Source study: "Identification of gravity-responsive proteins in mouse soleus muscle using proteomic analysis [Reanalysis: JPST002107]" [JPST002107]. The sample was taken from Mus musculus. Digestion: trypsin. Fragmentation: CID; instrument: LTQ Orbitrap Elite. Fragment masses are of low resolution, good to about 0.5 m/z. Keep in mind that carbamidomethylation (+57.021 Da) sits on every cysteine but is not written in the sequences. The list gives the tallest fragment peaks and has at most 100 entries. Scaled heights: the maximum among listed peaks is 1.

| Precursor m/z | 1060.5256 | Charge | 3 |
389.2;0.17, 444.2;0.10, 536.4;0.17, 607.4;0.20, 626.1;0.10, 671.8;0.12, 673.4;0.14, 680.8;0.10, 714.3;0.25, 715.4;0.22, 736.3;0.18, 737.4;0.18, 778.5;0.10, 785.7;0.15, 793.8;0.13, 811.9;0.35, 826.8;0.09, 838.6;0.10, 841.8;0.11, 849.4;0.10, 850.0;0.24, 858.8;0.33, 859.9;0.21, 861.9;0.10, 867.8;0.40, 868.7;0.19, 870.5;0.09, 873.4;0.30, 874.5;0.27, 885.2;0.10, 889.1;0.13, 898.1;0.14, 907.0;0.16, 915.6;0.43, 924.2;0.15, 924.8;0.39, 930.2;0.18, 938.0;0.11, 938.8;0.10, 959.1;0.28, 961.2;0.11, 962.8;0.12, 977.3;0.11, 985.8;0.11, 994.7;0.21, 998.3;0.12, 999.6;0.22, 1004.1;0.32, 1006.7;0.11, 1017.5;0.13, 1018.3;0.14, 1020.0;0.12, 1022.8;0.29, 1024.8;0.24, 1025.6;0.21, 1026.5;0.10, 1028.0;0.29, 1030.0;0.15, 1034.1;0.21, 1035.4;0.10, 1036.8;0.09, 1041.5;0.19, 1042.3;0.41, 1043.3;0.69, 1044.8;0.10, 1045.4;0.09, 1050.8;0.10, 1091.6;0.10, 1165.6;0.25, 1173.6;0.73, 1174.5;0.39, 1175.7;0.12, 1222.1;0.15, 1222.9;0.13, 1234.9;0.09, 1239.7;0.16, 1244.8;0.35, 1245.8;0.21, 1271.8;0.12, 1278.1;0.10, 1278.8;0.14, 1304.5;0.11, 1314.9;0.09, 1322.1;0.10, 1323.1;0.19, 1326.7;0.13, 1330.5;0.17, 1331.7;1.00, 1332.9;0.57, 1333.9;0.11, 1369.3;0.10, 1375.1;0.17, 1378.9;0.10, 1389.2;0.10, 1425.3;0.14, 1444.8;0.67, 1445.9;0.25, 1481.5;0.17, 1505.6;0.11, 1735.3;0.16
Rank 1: EEATSGKM[+15.9949]QGTLEDQIISANPLLEAFGNAK with an M+1 precursor - probable, 85%; alternatively something else - unlikely, 15%
Mods: oxidation on M8
Calculated mass: 3177.5500 Da
Intensity explained: 35%
Fragment annotation: 389.2 (y4), 536.4 (y5), 607.4 (y6), 736.3 (y7), 849.4 (y8), 858.8 (b16-H2O 2+), 867.8 (b16 2+), 915.6 (b17-H2O 2+), 924.8 (b17 2+), 1035.4 (b10), 1165.6 (b22 2+ or y22 2+), 1173.6 (y11), 1174.5 (y11 isotope), 1222.1 (b23 2+), 1244.8 (y12), 1245.8 (y12 isotope), 1322.1 (b25 2+ or y25-H2O 2+), 1331.7 (y13), 1425.3 (y27 2+), 1444.8 (y14), 1445.9 (y14 isotope), 1481.5 (b28 2+)